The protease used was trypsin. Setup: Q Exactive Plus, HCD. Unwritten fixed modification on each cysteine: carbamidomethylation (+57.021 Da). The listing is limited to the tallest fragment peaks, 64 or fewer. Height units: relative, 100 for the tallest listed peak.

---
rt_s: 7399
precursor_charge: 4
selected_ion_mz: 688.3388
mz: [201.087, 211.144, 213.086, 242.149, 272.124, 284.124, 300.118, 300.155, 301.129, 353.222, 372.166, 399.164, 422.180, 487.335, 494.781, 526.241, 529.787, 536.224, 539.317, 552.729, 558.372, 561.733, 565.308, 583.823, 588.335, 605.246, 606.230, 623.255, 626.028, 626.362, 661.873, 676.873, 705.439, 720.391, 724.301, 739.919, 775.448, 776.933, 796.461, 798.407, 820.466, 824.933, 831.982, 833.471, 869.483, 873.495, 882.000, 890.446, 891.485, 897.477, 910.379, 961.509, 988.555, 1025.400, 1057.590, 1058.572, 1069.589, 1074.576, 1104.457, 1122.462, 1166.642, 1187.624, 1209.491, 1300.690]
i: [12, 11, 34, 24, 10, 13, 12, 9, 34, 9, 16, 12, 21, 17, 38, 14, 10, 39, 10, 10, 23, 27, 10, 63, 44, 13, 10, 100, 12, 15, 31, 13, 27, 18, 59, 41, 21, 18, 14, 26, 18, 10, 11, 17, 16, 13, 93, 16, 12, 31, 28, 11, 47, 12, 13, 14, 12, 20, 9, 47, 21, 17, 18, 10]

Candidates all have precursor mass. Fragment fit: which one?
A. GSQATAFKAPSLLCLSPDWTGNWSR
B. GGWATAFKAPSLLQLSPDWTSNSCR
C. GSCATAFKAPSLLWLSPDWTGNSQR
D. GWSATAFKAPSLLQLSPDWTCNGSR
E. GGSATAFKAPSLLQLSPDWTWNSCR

Candidate B, GGWATAFKAPSLLQLSPDWTSNSCR. How many b and y ions match? 0 for A, 15 for B, 0 for C, 0 for D and 2 for E.

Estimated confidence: secure, 99%
Assignments: 623.255 = y5; 724.301 = y6; 1122.462 = y9; 536.224 = y4; 301.129 = b3; 910.379 = y7; 561.733 = y9^2+; 422.180 = y3; 1209.491 = y10; 1187.624 = b12; 890.446 = b9; 372.166 = b4; 526.241 = b6-H2O; 605.246 = y10^2+; 399.164 = internal PDW; 1025.400 = y8; 300.118 = internal SPD; 552.729 = y9-H2O^2+; 1300.690 = b13; 606.230 = y5-NH3; 539.317 = internal PSLLQ; 1104.457 = y9-H2O